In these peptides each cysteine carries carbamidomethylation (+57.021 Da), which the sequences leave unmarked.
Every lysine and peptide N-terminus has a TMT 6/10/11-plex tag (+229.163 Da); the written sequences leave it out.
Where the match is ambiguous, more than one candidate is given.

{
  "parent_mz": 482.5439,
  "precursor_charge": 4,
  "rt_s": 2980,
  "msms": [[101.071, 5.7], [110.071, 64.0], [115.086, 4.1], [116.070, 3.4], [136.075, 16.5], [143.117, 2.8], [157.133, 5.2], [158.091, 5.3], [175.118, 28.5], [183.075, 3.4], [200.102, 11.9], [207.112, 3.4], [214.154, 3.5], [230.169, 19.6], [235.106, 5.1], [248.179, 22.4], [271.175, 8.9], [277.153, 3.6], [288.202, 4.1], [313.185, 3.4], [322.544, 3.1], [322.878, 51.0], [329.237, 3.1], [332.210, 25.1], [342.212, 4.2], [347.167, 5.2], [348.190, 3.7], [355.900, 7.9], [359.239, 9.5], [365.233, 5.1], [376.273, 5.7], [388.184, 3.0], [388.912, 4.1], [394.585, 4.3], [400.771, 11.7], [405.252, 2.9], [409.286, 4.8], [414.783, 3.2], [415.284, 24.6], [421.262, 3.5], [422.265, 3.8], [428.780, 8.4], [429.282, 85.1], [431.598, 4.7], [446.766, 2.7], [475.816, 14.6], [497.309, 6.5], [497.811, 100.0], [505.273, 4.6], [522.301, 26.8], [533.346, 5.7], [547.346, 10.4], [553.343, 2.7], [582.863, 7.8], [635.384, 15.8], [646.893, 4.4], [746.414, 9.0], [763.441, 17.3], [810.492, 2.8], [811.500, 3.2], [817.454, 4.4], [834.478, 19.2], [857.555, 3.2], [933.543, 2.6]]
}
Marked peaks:
mz,ion
497.811,b6^2+
429.282,b5^2+
110.071,imm H
175.118,y1
522.301,y4
332.210,b6^3+
415.284,KG internal
230.169,tag ion
834.478,y7
763.441,y6
136.075,imm Y
635.384,y5
200.102,AQ internal
400.771,b4^2+
547.346,b7^2+
359.239,y3
746.414,y6-NH3
271.175,y2-NH3
582.863,b8^2+
101.071,imm Q
158.091,y1-NH3
365.233,b7^3+
235.106,YA internal
431.598,b9^3+
505.273,y4-NH3
817.454,y7-NH3
646.893,b9^2+
342.212,y3-NH3
288.202,y2
388.912,b8^3+
348.190,IYA internal
277.153,IY internal
313.185,AQI internal
207.112,YA-CO internal
857.555,b5
329.237,b1
933.543,y8
Possible identities:
- VKGGGHVAQIYAIR (confidence 99%)
Mods: only the fixed ones; Calculated mass: 1926.1569 Da; Intensity explained: 76%; Cleavages seen: 11 of 13; Species: Mus musculus; Neutral mass: 1926.146 Da; Stretches of unproven order: K2-G4

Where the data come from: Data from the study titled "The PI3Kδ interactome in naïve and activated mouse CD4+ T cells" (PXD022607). Sample source (organism): Mus musculus. Protein cleavage by trypsin. These are HCD spectra acquired on Q Exactive Plus.